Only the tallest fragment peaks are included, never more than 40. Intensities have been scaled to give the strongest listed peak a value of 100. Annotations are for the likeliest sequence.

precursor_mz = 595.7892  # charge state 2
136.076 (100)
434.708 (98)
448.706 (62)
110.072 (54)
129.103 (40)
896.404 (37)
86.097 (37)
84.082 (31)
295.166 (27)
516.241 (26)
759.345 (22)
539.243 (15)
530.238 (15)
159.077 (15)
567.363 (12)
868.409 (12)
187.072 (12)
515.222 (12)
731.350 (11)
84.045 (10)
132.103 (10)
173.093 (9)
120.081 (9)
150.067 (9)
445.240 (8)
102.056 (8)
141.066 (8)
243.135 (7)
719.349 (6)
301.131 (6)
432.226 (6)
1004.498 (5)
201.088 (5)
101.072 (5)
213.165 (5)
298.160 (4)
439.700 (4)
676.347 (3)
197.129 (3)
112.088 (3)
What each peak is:
  136.076 imm(Y)
  448.706 b(8)^2
  110.072 imm(H)
  896.404 b(8)
  86.097 imm(L/I)
  295.166 y(2)
  759.345 b(7)
  530.238 b(9)^2
  159.077 a(2)
  868.409 a(8)
  187.072 b(2)
  515.222 b(5)
  731.350 a(7)
  84.045 imm(E-H2O)
  132.103 y(1)
  120.081 imm(F)
  445.240 y(7)^2
  102.056 imm(E)
  301.131 int HY
  432.226 y(3)
  1004.498 y(8)
  439.700 b(8)-H2O^2
  676.347 y(5)
  112.088 imm(R-NH3)
Match: GEDGRPFHYL [high, 99%]
Precursor mass error: +10.3 ppm
Bond coverage: 6 of 9
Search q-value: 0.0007
Residues whose order the peaks leave open: G1-E2, G4-R5, P6-F7

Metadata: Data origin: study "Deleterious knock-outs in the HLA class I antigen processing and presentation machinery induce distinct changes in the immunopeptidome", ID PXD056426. The sample was taken from Homo sapiens. Digestion protocol: none (no protease). Run on Q Exactive HF, fragmented with HCD.